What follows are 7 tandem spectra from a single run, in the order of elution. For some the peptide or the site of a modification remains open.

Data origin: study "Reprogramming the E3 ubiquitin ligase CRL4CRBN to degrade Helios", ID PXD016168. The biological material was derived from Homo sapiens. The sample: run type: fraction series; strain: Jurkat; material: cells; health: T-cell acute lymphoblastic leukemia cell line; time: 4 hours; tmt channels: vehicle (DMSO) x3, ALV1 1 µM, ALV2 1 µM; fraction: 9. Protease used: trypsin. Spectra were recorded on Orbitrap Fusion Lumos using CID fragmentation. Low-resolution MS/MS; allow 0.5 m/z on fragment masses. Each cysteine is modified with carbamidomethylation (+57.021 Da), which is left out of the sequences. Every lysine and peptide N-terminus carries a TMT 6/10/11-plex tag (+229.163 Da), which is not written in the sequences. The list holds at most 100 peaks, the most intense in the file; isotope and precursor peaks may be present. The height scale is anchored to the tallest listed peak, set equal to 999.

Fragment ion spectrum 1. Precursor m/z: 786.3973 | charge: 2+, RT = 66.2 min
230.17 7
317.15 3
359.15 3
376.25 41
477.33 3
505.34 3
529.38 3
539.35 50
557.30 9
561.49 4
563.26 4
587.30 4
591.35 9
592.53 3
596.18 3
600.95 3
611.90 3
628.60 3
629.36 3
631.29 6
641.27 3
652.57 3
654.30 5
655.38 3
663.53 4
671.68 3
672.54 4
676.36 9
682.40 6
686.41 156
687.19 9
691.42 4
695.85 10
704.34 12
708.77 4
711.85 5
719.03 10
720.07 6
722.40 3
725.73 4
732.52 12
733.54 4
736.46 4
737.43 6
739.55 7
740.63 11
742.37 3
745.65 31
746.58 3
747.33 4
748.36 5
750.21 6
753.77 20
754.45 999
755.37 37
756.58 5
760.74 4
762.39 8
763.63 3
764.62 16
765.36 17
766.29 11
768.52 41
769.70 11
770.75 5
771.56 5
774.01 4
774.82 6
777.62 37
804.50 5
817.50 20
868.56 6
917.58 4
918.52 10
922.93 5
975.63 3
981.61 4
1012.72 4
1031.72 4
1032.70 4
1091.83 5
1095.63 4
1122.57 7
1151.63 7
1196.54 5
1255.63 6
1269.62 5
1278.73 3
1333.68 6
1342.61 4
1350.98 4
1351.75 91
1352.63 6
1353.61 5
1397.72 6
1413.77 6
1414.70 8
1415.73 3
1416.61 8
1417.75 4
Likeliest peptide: SCNLITGM(+15.99)FQR
Est. probability: 0.75
Assignments:
* 539.35 = y9-18^2
* 686.41 = b4-18
* 777.62 = precursor-18^2

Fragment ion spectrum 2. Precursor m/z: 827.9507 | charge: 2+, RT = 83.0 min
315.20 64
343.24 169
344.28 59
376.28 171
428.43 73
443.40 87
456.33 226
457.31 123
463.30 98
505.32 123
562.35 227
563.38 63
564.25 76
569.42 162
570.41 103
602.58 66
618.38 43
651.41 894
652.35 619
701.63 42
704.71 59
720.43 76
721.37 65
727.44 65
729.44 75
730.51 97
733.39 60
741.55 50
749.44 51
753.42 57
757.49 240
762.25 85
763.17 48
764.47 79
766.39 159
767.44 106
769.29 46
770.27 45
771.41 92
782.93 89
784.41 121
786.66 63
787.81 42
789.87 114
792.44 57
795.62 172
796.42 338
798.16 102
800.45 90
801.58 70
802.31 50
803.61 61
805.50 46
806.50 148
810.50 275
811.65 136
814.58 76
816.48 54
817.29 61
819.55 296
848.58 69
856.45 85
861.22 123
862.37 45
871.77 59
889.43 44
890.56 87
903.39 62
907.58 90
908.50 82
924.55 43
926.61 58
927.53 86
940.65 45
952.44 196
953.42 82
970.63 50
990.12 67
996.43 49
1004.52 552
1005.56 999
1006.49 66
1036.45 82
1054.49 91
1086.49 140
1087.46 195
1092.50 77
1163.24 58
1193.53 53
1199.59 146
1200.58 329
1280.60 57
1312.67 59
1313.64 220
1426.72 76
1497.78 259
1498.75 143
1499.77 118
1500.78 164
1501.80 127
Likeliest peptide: LILCCN(+0.98)STSK
Est. probability: 0.99
Protein: Replication factor C subunit 3 (RFC3, P40938)
Assignments:
* 376.28 = y1
* 463.30 = y2
* 564.25 = y3
* 651.41 = y4
* 766.39 = y5
* 1086.49 = y7
* 1199.59 = y8
* 1312.67 = y9
* 343.24 = b1
* 456.33 = b2
* 569.42 = b3
* 729.44 = b4
* 889.43 = b5
* 1004.52 = b6
* 749.44 = y5-17
* 315.20 = a1
* 428.43 = a2

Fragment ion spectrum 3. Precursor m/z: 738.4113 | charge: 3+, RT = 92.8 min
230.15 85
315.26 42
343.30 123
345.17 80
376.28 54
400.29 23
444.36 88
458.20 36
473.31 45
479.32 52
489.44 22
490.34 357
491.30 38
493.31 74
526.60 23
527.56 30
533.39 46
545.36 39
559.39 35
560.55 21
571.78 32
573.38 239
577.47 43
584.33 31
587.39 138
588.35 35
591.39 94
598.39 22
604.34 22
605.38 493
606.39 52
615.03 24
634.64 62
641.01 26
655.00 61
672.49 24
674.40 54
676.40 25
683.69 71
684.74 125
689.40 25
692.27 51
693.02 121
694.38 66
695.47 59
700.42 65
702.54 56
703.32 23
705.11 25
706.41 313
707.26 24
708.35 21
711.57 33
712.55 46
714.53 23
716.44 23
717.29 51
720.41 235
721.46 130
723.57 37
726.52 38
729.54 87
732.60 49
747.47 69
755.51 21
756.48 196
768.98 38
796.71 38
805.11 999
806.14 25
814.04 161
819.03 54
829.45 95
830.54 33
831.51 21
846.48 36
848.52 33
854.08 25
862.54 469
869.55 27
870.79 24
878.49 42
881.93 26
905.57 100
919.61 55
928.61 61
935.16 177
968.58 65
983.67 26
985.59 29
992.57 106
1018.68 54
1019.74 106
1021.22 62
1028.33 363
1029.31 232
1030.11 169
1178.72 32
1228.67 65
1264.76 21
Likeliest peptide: DLEIERPILGQN(+0.98)DNK
Est. probability: 0.99
Protein: Protein NDRG3 (NDRG3, Q9UGV2)
Assignments:
* 376.28 = y1
* 490.34 = y2
* 605.38 = y3
* 720.41 = y4
* 848.52 = y5
* 905.57 = y6
* 1228.67 = y9
* 693.02 = y10^2
* 814.04 = y12^2
* 878.49 = y13^2
* 935.16 = y14^2
* 345.17 = b1
* 587.39 = b3
* 700.42 = b4
* 829.45 = b5
* 985.59 = b6
* 598.39 = b8^2
* 655.00 = b9^2
* 747.47 = b11^2
* 805.11 = b12^2
* 862.54 = b13^2
* 919.61 = b14^2
* 473.31 = y2-17
* 968.58 = b6-17
* 559.39 = a3
* 491.30 = y2 M+1
* 606.39 = y3 M+1
* 721.46 = y4 M+1

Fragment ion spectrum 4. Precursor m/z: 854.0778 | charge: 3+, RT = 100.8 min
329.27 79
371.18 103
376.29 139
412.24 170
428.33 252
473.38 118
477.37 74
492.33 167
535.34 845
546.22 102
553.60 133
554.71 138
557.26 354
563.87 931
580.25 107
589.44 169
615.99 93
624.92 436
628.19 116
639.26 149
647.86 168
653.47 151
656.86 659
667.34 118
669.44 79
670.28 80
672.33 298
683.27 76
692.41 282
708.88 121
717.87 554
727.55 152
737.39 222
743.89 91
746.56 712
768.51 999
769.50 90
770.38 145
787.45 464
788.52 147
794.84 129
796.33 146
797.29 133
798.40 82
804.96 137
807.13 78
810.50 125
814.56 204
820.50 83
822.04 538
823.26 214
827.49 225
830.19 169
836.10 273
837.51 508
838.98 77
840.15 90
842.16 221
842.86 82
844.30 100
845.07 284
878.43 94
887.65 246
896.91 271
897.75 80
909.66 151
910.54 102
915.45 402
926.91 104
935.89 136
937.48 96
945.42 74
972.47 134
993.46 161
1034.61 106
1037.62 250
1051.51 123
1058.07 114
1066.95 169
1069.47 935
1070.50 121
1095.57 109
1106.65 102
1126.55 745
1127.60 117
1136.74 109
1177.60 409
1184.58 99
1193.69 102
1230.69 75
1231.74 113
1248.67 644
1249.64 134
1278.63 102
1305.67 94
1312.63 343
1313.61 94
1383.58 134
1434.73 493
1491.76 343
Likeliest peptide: VYFQ(+0.98)SPPGAAGEGPGGADDEGPVR
Est. probability: 0.98
Protein: Protein phosphatase 1 regulatory subunit 14B (PPP1R14B, Q96C90)
Assignments:
* 371.18 = y3
* 428.33 = y4
* 557.26 = y5
* 672.33 = y6
* 787.45 = y7
* 915.45 = y9
* 972.47 = y10
* 1069.47 = y11
* 535.34 = y11^2
* 1126.55 = y12
* 563.87 = y12^2
* 1312.63 = y14
* 656.86 = y14^2
* 1383.58 = y15
* 692.41 = y15^2
* 804.96 = y18^2
* 896.91 = y20^2
* 329.27 = b1
* 492.33 = b2
* 768.51 = b4
* 1106.65 = b8
* 1177.60 = b9
* 1248.67 = b10
* 1305.67 = b11
* 1434.73 = b12
* 717.87 = b12^2
* 1491.76 = b13
* 746.56 = b13^2
* 794.84 = b14^2
* 887.65 = b17^2
* 945.42 = b18^2
* 1066.95 = b20^2
* 1095.57 = b21^2
* 1193.69 = b23^2
* 770.38 = y7-17
* 1051.51 = y11-18
* 683.27 = y15-18^2
* 1230.69 = b10-18
* 708.88 = b12-18^2
* 737.39 = b13-18^2
* 814.56 = b15-18^2
* 878.43 = b17-18^2
* 993.46 = b19-18^2
* 1184.58 = b23-18^2
* 827.49 = a5
* 769.50 = b4 M+1
* 788.52 = y7 M+1
* 1070.50 = y11 M+1
* 1127.60 = y12 M+1
* 1249.64 = b10 M+1
* 1313.61 = y14 M+1

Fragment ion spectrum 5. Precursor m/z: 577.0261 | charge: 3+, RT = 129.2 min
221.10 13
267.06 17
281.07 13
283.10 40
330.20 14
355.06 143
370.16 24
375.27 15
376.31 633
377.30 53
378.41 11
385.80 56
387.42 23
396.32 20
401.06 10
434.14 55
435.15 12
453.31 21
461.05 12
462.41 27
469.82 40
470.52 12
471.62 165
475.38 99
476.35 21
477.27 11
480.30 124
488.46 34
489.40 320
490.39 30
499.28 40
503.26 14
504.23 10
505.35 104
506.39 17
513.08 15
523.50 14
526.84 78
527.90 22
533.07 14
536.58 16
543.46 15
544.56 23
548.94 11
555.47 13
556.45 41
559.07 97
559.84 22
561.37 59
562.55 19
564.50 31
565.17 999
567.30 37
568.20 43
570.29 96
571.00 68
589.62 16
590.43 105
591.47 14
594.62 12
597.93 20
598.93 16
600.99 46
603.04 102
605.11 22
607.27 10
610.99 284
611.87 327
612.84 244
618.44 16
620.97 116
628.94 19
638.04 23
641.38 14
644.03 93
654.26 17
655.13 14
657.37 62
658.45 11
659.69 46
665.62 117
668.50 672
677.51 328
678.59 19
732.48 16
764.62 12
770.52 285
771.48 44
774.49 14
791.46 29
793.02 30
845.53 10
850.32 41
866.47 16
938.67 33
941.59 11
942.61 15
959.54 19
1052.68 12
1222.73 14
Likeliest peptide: SLINLPANSTIK
Est. probability: 0.99
Protein: E3 ubiquitin-protein ligase UBR5 (UBR5, O95071)
Assignments:
* 376.31 = y1
* 489.40 = y2
* 590.43 = y3
* 677.51 = y4
* 791.46 = y5
* 396.32 = y5^2
* 480.30 = y7^2
* 657.37 = b4
* 770.52 = b5
* 938.67 = b7
* 469.82 = b7^2
* 526.84 = b8^2
* 570.29 = b9^2
* 620.97 = b10^2
* 561.37 = b9-18^2
* 611.87 = b10-18^2
* 668.50 = b11-18^2
* 377.30 = y1 M+1
* 490.39 = y2 M+1
* 591.47 = y3 M+1
* 658.45 = b4 M+1
* 678.59 = y4 M+1
* 771.48 = b5 M+1

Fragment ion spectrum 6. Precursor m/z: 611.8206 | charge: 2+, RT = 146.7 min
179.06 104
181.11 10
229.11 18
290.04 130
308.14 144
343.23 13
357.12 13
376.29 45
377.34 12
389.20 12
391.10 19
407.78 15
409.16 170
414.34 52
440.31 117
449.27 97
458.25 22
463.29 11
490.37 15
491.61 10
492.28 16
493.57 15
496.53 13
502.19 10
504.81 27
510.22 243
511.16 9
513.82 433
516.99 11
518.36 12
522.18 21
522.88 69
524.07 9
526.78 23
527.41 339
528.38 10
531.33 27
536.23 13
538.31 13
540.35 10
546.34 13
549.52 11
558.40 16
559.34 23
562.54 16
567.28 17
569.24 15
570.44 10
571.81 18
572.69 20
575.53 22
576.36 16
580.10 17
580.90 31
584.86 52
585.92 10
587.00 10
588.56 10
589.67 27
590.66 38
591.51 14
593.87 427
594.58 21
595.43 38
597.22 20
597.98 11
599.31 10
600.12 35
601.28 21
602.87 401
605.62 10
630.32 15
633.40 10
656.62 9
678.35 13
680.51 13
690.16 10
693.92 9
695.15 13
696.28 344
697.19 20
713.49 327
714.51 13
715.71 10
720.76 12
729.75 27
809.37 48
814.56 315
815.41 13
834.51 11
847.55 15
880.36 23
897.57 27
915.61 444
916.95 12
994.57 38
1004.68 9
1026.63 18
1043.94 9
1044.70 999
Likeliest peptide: IAIWTTEC
Est. probability: 0.99
Protein: Eukaryotic translation initiation factor 4E (EIF4E, P06730)
Assignments:
* 179.06 = y1
* 308.14 = y2
* 409.16 = y3
* 510.22 = y4
* 696.28 = y5
* 809.37 = y6
* 880.36 = y7
* 414.34 = b2
* 527.41 = b3
* 713.49 = b4
* 814.56 = b5
* 915.61 = b6
* 1044.70 = b7
* 290.04 = y2-18
* 897.57 = b6-18
* 602.87 = precursor-18^2
* 511.16 = y4 M+1
* 528.38 = b3 M+1
* 697.19 = y5 M+1
* 714.51 = b4 M+1
* 815.41 = b5 M+1

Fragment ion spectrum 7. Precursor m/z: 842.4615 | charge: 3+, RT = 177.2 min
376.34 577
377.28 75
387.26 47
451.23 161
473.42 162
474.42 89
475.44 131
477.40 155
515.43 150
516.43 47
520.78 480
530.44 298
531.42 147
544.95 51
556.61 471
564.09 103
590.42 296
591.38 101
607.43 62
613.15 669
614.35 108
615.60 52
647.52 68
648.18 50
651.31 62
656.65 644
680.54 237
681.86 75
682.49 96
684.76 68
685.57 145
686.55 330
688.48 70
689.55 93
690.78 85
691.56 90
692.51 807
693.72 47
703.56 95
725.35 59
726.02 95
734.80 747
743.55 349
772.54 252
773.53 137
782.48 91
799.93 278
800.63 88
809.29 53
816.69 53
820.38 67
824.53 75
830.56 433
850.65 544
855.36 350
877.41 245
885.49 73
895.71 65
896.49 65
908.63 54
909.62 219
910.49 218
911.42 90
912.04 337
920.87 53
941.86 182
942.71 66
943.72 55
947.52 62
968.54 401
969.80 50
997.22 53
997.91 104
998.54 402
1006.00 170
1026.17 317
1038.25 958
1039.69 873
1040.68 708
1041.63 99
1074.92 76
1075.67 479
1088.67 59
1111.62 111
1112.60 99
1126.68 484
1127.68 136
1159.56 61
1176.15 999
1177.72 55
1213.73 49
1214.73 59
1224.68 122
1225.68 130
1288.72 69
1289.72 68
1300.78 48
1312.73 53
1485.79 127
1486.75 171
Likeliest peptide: TLYSTNMALSSSPGISAVQLVR selected as M+1
Est. probability: 0.80
Not ruled out: TLYSTN(+0.98)MALSSSPGISAVQLVR (confidence 0.15)
A deamidated peptide is hard to tell from a heavier isotope of the unmodified one.
Protein: Enhancer of polycomb homolog 2 (EPC2, Q52LR7)
Assignments under the best match:
* 387.26 = y3
* 515.43 = y4
* 685.57 = y6
* 772.54 = y7
* 885.49 = y8
* 1039.69 = y10
* 1126.68 = y11
* 564.09 = y11^2
* 1213.73 = y12
* 1300.78 = y13
* 909.62 = b6
* 1111.62 = b8
* 1224.68 = b9
* 1485.79 = b12
* 820.38 = b14^2
* 877.41 = b15^2
* 1006.00 = b18^2
* 516.43 = y4 M+1
* 773.53 = y7 M+1
* 1127.68 = y11 M+1